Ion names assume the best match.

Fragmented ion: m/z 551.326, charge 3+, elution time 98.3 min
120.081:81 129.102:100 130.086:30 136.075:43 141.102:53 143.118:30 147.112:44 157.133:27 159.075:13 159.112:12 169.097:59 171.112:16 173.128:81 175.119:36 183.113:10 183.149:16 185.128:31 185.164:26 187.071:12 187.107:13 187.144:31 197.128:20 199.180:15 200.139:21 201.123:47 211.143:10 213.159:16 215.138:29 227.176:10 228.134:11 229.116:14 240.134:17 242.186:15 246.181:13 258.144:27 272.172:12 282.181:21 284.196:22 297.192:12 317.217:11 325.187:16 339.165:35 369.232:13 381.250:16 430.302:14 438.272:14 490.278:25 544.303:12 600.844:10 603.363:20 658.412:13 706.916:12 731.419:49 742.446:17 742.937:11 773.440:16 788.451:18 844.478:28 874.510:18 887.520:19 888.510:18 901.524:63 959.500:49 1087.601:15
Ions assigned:
y1	147.112
y2	246.181
y3	317.217
y3^2	159.112
y4	430.302
y6	658.412
y7	773.440
y8	844.478
y9	959.500
y10	1087.601
y10^2	544.303
y11^2	600.844
y13^2	706.916
y14^2	742.446
b2	169.097
b3	240.134
y1-H2O	129.102
y1-NH3	130.086
a2	141.102
internal-PAI	282.181
internal-AIV	284.196
internal-PAIV	381.250
Possible sequences: {"APAIVLKDADLDLAVK": "confident"}
PTMs: none; Share of listed intensity explained: 36%; Neutral mass: 1650.956 Da; Order not fixed by the main ion series: A1-P2, I4-V5, L11-D12

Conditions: The proteins had been digested by trypsin. The instrument in this experiment was Q Exactive Plus; ions were fragmented by HCD.